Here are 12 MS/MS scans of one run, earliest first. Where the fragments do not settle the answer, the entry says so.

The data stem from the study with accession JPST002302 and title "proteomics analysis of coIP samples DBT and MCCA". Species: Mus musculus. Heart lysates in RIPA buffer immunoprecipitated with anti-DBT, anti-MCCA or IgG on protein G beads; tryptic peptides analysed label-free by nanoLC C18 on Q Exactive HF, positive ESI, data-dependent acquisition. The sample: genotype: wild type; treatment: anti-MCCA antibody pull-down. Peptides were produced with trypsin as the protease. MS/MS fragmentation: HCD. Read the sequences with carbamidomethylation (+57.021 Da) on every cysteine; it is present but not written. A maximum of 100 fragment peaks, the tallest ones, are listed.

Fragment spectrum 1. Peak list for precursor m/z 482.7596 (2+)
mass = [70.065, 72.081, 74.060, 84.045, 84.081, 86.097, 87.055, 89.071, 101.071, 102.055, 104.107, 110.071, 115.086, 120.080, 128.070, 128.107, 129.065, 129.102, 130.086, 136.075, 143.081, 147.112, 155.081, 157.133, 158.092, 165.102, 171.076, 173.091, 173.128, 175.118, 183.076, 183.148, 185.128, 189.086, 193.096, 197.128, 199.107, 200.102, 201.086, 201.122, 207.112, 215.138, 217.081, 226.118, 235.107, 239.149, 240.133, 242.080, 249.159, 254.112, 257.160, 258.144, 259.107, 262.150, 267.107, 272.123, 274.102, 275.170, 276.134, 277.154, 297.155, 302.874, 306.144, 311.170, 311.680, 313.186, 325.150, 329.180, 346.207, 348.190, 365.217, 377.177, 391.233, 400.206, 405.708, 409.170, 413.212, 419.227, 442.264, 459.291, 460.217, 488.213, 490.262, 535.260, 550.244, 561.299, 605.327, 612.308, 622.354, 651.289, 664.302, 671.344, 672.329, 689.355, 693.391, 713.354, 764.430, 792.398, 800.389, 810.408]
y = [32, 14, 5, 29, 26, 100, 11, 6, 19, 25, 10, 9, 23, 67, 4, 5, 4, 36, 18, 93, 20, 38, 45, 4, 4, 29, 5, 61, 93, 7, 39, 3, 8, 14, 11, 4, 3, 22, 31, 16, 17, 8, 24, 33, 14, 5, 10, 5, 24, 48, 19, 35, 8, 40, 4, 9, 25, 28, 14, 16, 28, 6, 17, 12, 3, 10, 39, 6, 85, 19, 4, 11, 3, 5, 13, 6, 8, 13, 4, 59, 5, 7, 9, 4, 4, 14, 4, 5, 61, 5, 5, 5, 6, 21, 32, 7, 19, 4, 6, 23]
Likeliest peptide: EAAAYIAQK, probability 0.99
Assigned peaks: [(84.045, "imm E-H2O"), (84.081, "imm K-NH3"), (86.097, "imm L/I"), (101.071, "imm Q"), (102.055, "a1"), (115.086, "internal AA-CO"), (129.102, "y1-H2O"), (130.086, "y1-NH3"), (136.075, "imm Y"), (143.081, "internal AA"), (147.112, "y1"), (157.133, "internal IA-CO"), (173.091, "a2"), (183.076, "b2-H2O"), (185.128, "internal IA"), (200.102, "internal AQ"), (201.086, "b2"), (207.112, "internal AY-CO"), (235.107, "internal AY"), (249.159, "internal YI-CO"), (254.112, "b3-H2O"), (257.160, "y2-H2O"), (258.144, "y2-NH3"), (272.123, "b3"), (275.170, "y2"), (277.154, "internal YI"), (306.144, "internal AAY"), (311.680, "y5++"), (313.186, "internal IAQ"), (325.150, "b4-H2O"), (329.180, "y3-NH3"), (346.207, "y3"), (348.190, "internal AYI"), (419.227, "internal AAYI"), (442.264, "y4-NH3"), (459.291, "y4"), (488.213, "b5-H2O"), (605.327, "y5-NH3"), (622.354, "y5"), (672.329, "b7-H2O"), (693.391, "y6"), (764.430, "y7"), (800.389, "b8-H2O")]

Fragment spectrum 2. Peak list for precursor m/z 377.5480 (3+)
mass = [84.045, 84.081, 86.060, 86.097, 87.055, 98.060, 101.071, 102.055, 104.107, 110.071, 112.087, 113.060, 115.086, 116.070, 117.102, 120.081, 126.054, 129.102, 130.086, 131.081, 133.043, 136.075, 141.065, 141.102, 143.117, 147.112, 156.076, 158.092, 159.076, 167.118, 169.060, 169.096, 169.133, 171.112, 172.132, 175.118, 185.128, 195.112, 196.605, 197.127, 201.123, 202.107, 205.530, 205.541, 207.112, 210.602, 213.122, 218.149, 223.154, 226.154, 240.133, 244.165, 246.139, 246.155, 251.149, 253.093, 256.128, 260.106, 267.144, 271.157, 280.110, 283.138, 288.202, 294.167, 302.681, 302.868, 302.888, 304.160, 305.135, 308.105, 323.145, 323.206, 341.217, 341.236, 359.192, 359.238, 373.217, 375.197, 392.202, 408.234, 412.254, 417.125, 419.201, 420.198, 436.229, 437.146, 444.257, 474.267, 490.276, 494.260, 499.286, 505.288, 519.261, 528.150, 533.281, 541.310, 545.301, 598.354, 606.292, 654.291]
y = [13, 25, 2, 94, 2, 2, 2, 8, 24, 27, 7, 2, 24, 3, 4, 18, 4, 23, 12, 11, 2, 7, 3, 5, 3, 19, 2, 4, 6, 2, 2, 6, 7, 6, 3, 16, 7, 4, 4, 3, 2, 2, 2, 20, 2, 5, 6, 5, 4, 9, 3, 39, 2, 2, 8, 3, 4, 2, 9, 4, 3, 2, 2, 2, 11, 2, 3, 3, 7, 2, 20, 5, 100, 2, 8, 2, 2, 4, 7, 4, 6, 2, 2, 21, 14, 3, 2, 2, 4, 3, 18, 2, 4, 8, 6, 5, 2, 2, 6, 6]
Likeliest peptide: GQHLPVSAPPK, probability 0.99
Assigned peaks: [(84.045, "imm Q-NH3"), (84.081, "imm K-NH3"), (86.097, "imm L/I"), (101.071, "imm Q"), (110.071, "imm H"), (129.102, "y1-H2O"), (130.086, "y1-NH3"), (131.081, "internal SA-CO"), (141.065, "internal SA-H2O"), (141.102, "internal AP-CO"), (147.112, "y1"), (158.092, "a2"), (159.076, "internal SA"), (167.118, "internal PP-CO"), (169.060, "b2-NH3"), (169.096, "internal AP"), (169.133, "internal PV-CO"), (171.112, "y3++"), (195.112, "internal PP"), (197.127, "internal PV"), (223.154, "internal HL-CO"), (226.154, "y2-H2O"), (244.165, "y2"), (251.149, "internal HL"), (256.128, "internal SAP"), (267.144, "b5++"), (305.135, "b3-H2O"), (323.145, "b3"), (323.206, "y3-H2O"), (341.217, "y3"), (408.234, "a4"), (412.254, "y4"), (419.201, "b4-NH3"), (436.229, "b4"), (499.286, "y5"), (505.288, "a5"), (533.281, "b5"), (598.354, "y6")]

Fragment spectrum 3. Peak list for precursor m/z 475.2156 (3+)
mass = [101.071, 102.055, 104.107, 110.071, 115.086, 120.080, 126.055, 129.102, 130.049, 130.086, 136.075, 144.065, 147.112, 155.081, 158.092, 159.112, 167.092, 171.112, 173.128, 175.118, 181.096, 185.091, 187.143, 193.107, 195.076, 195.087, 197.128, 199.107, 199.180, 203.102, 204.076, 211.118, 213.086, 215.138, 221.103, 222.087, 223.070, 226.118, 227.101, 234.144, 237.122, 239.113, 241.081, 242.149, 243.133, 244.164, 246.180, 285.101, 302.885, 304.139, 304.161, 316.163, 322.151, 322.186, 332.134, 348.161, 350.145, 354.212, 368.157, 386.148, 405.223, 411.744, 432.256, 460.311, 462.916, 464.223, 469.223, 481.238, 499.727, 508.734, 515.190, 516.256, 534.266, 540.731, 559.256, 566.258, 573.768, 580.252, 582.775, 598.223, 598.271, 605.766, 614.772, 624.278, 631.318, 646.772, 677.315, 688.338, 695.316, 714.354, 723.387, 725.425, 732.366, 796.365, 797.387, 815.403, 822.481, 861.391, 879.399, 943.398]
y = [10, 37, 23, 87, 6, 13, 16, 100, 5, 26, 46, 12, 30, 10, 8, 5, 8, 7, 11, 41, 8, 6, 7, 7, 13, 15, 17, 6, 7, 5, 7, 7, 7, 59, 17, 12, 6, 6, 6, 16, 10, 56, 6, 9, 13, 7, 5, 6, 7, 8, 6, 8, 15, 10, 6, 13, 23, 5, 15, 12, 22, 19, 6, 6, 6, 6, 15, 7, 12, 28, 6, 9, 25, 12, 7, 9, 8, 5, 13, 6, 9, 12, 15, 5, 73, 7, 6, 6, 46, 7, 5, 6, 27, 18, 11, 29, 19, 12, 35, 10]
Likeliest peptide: LETHM(ox)TPEM(ox)FR, probability 0.99
Assigned peaks: [(102.055, "imm E"), (110.071, "imm H"), (120.080, "imm F"), (158.092, "y1-NH3"), (175.118, "y1"), (215.138, "a2"), (243.133, "b2"), (316.163, "y5-CH4SO++"), (322.186, "y2"), (348.161, "y5++"), (350.145, "internal ETH-H2O"), (368.157, "internal ETH"), (386.148, "internal THM(ox)"), (405.223, "y3-CH4SO"), (469.223, "y3"), (481.238, "b4"), (508.734, "y8-CH4SO++"), (515.190, "internal ETHM(ox)"), (534.266, "y4-CH4SO"), (540.731, "y8++"), (580.252, "y4-H2O"), (631.318, "y5-CH4SO"), (646.772, "y10-H2O++"), (695.316, "y5"), (732.366, "y6-CH4SO"), (796.365, "y6"), (879.399, "y7-CH4SO"), (943.398, "y7")]

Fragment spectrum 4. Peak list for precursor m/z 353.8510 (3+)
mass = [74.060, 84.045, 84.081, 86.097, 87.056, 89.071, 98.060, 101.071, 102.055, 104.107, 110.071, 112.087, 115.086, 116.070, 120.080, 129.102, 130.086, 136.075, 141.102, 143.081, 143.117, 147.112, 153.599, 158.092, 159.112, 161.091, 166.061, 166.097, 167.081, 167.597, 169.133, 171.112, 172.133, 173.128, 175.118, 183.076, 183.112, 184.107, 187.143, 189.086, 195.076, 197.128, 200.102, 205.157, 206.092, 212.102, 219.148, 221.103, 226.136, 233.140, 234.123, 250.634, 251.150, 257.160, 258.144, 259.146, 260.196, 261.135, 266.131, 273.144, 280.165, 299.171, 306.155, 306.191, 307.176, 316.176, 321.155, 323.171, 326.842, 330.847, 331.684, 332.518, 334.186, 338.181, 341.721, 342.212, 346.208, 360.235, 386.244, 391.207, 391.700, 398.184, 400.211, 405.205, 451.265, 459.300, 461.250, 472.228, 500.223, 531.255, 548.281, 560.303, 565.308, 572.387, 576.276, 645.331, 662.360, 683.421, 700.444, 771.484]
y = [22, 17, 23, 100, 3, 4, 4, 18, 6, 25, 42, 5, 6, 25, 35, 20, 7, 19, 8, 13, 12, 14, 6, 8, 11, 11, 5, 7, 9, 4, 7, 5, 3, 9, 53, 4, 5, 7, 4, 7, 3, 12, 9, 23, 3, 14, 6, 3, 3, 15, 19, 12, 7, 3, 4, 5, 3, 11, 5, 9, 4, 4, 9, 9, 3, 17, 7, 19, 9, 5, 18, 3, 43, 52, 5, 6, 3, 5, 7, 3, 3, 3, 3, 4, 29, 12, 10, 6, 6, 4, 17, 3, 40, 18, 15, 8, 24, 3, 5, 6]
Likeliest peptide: M(ox)IHPNLYR, probability 0.99
Assigned peaks: [(86.097, "imm L/I"), (87.056, "imm N"), (110.071, "imm H"), (112.087, "imm R-NH3"), (136.075, "imm Y"), (158.092, "y1-NH3"), (175.118, "y1"), (197.128, "b2-CH4SO"), (226.136, "y3++"), (321.155, "y2-NH3"), (323.171, "y5-NH3++"), (331.684, "y5++"), (332.518, "precursor-CH4SO+++"), (334.186, "b3-CH4SO"), (338.181, "y2"), (391.700, "y6-NH3++"), (398.184, "b3"), (400.211, "y6++"), (451.265, "y3"), (548.281, "y4-NH3"), (565.308, "y4"), (645.331, "y5-NH3"), (662.360, "y5")]

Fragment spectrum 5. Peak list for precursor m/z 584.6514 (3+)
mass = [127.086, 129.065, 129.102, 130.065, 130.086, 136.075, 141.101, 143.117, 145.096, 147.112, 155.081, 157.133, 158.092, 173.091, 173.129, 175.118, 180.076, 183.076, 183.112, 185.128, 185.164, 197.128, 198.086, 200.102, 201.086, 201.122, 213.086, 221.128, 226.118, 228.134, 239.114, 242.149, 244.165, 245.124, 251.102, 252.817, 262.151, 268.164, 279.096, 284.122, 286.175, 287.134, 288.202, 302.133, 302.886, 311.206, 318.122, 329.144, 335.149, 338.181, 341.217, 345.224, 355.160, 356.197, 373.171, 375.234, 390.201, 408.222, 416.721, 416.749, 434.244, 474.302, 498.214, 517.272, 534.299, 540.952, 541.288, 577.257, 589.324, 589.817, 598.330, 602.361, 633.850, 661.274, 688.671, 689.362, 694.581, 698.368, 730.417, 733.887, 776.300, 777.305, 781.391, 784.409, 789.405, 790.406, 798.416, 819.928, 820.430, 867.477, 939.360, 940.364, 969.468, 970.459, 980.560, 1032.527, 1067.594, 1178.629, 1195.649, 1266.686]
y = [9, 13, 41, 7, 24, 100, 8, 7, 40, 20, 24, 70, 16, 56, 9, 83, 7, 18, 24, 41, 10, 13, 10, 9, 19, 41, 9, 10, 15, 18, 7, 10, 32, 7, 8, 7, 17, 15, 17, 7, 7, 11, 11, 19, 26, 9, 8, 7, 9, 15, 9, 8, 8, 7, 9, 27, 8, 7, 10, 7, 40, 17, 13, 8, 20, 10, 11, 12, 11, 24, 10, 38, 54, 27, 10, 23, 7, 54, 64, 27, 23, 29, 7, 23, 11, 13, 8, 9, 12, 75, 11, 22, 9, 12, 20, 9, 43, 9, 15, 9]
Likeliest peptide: LATAEAQSLHQQVLSR, probability 0.99
Assigned peaks: [(145.096, "internal AT-CO"), (155.081, "internal AT-H2O"), (157.133, "a2"), (158.092, "y1-NH3"), (173.091, "internal AT"), (173.129, "internal SL-CO"), (175.118, "y1"), (183.076, "internal AE-H2O"), (183.112, "internal SL-H2O"), (185.128, "b2"), (200.102, "internal AQ"), (201.086, "internal AE"), (201.122, "internal SL"), (228.134, "internal QV"), (245.124, "y2-NH3"), (262.151, "y2"), (268.164, "b3-H2O"), (284.122, "internal TAE-H2O"), (286.175, "b3"), (287.134, "internal AQS"), (302.133, "internal TAE"), (329.144, "internal EAQ"), (338.181, "internal SLH"), (341.217, "internal QVL"), (373.171, "internal ATAE"), (375.234, "y3"), (434.244, "y7++"), (474.302, "y4"), (534.299, "y9++"), (589.324, "y10-H2O++"), (589.817, "y10-NH3++"), (598.330, "y10++"), (602.361, "y5"), (633.850, "y11++"), (689.362, "b13++"), (698.368, "y12++"), (730.417, "y6"), (733.887, "y13++"), (784.409, "y14++"), (819.928, "y15++"), (820.430, "y15++ M+1"), (867.477, "y7"), (980.560, "y8"), (1067.594, "y9"), (1178.629, "y10-NH3"), (1195.649, "y10"), (1266.686, "y11")]

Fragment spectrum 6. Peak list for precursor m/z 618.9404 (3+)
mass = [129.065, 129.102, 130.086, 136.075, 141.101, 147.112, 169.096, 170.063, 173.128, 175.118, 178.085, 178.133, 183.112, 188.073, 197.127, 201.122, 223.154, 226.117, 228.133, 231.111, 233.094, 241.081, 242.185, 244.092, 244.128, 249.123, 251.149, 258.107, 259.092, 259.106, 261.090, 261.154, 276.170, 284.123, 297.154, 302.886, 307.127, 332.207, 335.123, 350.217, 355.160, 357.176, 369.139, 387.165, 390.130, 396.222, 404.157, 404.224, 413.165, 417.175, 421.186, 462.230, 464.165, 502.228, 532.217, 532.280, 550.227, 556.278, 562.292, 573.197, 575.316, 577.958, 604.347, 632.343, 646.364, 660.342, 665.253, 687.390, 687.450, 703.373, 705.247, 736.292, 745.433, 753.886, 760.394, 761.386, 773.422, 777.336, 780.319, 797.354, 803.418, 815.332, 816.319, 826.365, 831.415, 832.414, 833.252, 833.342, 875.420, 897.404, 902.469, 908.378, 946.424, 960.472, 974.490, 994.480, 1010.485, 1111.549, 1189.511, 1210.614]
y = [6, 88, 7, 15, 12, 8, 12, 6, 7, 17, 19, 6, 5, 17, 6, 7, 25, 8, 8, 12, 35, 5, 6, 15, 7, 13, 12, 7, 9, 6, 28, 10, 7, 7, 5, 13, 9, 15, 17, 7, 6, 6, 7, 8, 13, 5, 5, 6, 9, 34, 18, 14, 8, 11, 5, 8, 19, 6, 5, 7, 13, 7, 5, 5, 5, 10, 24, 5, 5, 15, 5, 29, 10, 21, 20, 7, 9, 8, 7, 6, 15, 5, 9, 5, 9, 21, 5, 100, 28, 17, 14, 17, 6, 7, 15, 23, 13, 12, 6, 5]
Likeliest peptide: no confident match

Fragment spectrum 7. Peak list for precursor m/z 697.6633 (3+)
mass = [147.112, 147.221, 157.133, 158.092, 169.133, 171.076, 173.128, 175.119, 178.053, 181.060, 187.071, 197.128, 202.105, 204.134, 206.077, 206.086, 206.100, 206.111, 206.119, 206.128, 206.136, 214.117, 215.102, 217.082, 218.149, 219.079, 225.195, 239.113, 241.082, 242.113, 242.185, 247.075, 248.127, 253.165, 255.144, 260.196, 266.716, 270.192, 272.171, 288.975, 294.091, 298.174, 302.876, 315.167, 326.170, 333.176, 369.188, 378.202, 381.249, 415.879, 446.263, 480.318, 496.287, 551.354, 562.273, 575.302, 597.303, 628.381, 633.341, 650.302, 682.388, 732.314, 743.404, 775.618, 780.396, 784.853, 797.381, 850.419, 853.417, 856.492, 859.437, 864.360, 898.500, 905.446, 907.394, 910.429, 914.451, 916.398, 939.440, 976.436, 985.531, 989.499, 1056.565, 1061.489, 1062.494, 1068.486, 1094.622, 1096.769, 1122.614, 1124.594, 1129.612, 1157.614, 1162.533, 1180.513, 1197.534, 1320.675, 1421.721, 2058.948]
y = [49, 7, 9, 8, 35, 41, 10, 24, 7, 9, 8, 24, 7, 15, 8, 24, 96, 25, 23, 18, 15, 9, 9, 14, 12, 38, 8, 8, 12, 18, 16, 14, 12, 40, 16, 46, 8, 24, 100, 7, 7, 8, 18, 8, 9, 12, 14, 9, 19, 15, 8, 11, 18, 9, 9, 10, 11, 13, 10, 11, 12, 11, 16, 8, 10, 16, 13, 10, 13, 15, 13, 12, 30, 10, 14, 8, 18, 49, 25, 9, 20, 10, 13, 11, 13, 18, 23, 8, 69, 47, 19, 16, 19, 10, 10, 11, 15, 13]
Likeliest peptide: DMQGTHTYTAELDRPDIK, probability 0.99
Assigned peaks: [(147.112, "y1"), (219.079, "a2"), (242.185, "y2-H2O"), (247.075, "b2"), (260.196, "y2"), (326.170, "internal PDI"), (369.188, "internal DRP"), (628.381, "y5"), (732.314, "b13++"), (743.404, "y6"), (850.419, "y15-NH3++"), (856.492, "y7"), (907.394, "b16-H2O++"), (914.451, "y16-NH3++"), (916.398, "b16++"), (985.531, "y8"), (1056.565, "y9"), (1157.614, "y10"), (1320.675, "y11"), (1421.721, "y12")]

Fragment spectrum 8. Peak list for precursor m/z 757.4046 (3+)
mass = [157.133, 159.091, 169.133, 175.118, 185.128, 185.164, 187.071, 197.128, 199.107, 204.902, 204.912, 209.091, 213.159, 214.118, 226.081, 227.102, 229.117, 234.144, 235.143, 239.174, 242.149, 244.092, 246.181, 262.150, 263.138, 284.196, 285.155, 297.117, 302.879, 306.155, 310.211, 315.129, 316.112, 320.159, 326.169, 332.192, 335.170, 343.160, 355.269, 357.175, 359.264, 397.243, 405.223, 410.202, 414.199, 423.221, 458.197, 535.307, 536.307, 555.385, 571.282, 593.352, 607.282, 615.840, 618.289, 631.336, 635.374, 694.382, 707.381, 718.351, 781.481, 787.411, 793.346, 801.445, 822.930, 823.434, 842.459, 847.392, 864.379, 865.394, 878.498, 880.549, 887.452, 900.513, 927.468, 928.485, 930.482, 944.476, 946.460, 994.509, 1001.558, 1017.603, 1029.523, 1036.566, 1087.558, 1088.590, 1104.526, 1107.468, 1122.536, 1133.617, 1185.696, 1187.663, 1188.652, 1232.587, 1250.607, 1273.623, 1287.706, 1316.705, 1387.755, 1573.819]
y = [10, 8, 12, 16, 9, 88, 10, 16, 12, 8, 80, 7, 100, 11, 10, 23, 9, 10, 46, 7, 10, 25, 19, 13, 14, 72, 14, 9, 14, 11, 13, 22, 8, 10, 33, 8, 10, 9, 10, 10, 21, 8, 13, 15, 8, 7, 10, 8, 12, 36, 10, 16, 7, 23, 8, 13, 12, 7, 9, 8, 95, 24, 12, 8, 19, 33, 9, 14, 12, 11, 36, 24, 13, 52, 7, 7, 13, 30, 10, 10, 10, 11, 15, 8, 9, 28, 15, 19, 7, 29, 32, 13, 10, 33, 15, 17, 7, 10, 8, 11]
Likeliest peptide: VLAVNEAGESDPAHVPEPVLVK, probability 0.99
Assigned peaks: [(185.164, "a2"), (213.159, "b2"), (246.181, "y2"), (284.196, "b3"), (285.155, "internal AVN"), (297.117, "internal NEA-H2O"), (306.155, "internal PAH"), (310.211, "internal PVL"), (315.129, "internal NEA"), (326.169, "internal VPE"), (343.160, "internal VNE"), (359.264, "y3"), (405.223, "internal PAHV"), (414.199, "internal AVNE"), (423.221, "internal VPEP"), (536.307, "y10-NH3++"), (555.385, "y5"), (593.352, "y11++"), (635.374, "internal PEPVLV"), (694.382, "y13++"), (781.481, "y7"), (787.411, "y15++"), (822.930, "y16++"), (823.434, "y16++ M+1"), (880.549, "y8"), (887.452, "y17++"), (944.476, "y18++"), (1017.603, "y9"), (1029.523, "y20++"), (1185.696, "y11"), (1387.755, "y13"), (1573.819, "y15")]
Further peaks fit a co-eluting peptide: VPQVSTPTLVEVSR, 2+, precursor 756.42. Ions: y1 175.118, b2 197.128, y2 262.150, y8 900.513, y9 1001.558, y10 1088.590, y11 1187.663

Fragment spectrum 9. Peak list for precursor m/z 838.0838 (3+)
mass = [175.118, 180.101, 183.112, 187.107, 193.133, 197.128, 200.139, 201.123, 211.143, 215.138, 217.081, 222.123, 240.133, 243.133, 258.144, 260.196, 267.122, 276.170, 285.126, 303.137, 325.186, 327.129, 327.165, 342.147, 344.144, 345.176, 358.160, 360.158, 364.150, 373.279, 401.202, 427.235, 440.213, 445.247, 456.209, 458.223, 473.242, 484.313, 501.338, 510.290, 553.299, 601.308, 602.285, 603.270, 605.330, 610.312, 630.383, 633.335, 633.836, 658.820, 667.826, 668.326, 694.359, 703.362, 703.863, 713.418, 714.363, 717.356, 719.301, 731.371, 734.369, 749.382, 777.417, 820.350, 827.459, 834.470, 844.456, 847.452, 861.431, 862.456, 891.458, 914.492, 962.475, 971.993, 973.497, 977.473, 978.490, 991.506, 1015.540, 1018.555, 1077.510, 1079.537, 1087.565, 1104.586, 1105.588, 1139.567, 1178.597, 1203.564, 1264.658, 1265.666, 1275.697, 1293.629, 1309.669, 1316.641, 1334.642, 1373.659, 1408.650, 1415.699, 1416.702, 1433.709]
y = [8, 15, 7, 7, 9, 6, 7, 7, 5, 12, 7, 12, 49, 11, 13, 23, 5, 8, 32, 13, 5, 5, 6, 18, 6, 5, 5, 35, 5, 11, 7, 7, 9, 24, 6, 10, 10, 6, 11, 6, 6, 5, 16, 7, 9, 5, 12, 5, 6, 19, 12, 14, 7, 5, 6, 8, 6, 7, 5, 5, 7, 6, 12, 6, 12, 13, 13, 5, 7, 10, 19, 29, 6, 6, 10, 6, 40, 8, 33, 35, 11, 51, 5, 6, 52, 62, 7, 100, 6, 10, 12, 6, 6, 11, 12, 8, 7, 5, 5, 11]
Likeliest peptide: EKSEFKLELDDVTSNM(ox)EQIIK, probability 0.99
Assigned peaks: [(240.133, "b2-H2O"), (258.144, "b2"), (260.196, "y2"), (327.165, "b3-H2O"), (344.144, "internal LDD"), (345.176, "b3"), (358.160, "internal ELD"), (364.150, "internal SEF"), (373.279, "y3"), (456.209, "b4-H2O"), (484.313, "y4-NH3"), (501.338, "y4"), (601.308, "b10-H2O++"), (603.270, "b5-H2O"), (610.312, "b10++"), (630.383, "y5"), (658.820, "b11-H2O++"), (667.826, "b11++"), (668.326, "b11++ M+1"), (713.418, "y6-CH4SO"), (717.356, "b12++"), (731.371, "b6-H2O"), (749.382, "b6"), (777.417, "y6"), (827.459, "y7-CH4SO"), (844.456, "b7-H2O"), (891.458, "y7"), (914.492, "y8-CH4SO"), (973.497, "b8-H2O"), (978.490, "y8"), (991.506, "b8"), (1015.540, "y9-CH4SO"), (1079.537, "y9"), (1087.565, "b9-NH3"), (1104.586, "b9"), (1178.597, "y10"), (1293.629, "y11"), (1316.641, "b11-H2O"), (1334.642, "b11"), (1408.650, "y12"), (1415.699, "b12-H2O"), (1416.702, "b12-H2O M+1"), (1433.709, "b12")]

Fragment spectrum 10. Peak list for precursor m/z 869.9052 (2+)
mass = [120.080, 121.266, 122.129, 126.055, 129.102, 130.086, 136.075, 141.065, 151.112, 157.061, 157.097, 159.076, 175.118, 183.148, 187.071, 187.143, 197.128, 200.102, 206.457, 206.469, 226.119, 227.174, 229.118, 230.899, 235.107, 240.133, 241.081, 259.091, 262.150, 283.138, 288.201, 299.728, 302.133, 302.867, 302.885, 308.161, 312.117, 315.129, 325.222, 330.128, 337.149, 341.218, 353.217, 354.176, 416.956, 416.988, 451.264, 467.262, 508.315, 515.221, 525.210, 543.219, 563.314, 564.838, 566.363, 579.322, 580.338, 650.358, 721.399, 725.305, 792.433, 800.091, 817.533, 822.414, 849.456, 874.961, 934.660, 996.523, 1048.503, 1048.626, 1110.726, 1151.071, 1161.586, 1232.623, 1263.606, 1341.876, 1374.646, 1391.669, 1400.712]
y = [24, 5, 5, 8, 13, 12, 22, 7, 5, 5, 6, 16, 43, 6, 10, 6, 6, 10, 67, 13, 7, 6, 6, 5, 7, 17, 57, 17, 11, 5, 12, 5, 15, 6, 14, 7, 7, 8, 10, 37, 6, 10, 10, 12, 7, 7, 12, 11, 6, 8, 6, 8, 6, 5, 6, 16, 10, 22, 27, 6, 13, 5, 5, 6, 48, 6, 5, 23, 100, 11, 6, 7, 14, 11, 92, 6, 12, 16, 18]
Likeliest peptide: no peptide assigned

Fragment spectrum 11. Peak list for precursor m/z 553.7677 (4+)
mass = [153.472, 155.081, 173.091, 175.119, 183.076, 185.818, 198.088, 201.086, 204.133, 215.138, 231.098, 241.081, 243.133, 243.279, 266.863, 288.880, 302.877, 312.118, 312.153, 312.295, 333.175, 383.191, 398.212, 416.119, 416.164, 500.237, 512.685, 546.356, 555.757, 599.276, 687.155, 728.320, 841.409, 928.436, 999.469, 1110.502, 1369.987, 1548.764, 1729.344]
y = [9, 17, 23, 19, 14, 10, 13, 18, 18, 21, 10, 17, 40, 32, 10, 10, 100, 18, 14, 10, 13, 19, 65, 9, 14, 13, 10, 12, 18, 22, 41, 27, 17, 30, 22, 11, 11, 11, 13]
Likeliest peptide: LELQSALEEAEASLEHEEGK, probability 0.90
Assigned peaks: [(204.133, "y2"), (215.138, "a2"), (243.133, "b2"), (333.175, "y3"), (500.237, "y9++"), (555.757, "y10-H2O++"), (599.276, "y5"), (728.320, "y6"), (841.409, "y7"), (928.436, "y8"), (999.469, "y9"), (1110.502, "y10-H2O")]

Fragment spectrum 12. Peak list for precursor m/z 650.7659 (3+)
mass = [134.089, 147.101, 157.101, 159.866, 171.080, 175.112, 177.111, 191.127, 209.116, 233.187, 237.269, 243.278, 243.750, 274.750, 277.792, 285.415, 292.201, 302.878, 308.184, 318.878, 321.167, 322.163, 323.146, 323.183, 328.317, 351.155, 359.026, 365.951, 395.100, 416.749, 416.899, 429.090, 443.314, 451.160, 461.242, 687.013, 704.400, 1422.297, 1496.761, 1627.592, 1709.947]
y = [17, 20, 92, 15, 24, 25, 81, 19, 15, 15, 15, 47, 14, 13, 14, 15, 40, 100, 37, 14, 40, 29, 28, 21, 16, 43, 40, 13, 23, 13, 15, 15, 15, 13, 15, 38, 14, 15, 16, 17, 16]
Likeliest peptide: unknown